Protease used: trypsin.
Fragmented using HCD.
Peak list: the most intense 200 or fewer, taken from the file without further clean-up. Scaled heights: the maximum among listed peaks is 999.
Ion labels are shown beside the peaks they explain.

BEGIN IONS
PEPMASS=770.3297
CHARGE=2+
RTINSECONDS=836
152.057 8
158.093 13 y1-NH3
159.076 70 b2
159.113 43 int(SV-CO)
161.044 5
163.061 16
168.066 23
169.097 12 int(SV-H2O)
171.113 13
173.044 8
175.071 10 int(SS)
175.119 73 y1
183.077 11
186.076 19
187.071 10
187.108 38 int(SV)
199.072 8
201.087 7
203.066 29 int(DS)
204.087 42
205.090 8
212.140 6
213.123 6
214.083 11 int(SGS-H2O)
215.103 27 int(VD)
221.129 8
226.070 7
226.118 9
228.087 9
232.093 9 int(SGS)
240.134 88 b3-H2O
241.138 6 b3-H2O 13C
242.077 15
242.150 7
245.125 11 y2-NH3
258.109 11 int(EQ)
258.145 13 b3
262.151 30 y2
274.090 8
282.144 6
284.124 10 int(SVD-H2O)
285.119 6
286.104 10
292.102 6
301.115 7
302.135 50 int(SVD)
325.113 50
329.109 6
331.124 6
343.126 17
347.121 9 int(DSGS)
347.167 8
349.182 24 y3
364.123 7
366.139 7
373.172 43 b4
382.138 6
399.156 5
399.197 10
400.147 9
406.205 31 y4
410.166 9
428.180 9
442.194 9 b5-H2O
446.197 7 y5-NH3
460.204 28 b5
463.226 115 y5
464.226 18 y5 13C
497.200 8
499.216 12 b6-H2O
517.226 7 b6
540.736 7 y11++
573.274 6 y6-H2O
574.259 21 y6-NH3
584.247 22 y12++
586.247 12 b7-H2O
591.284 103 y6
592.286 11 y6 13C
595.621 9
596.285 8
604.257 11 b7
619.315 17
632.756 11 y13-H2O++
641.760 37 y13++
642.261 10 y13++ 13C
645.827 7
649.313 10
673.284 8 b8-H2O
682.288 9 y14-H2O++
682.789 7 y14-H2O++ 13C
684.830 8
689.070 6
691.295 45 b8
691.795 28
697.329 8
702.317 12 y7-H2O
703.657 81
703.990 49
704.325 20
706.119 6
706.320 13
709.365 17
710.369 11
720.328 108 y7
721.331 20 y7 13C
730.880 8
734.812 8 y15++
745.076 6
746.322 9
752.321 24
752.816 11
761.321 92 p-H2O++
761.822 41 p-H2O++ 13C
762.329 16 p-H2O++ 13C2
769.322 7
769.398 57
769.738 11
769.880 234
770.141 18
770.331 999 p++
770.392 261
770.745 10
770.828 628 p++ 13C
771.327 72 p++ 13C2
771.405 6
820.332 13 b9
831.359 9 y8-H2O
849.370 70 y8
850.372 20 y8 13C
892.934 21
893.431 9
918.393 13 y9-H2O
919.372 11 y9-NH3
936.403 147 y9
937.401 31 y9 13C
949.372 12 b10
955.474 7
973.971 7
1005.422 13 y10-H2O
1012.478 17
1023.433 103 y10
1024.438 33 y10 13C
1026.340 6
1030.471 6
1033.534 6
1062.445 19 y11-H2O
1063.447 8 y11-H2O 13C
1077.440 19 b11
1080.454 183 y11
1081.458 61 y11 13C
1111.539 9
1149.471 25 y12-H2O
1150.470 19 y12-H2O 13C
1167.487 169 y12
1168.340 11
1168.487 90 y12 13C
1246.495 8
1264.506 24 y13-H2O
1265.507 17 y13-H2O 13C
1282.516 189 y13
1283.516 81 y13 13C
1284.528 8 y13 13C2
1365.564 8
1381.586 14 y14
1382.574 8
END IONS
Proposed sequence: ASVDSGSSEEQGGSSR
Confidence: confident
Other candidates: nothing close
Calculated monoisotopic mass: 1538.6445 Da; Precursor error: +0.2 ppm; Intensity explained: 75%; Bond coverage: 15 of 15; Residues the ladder does not order: none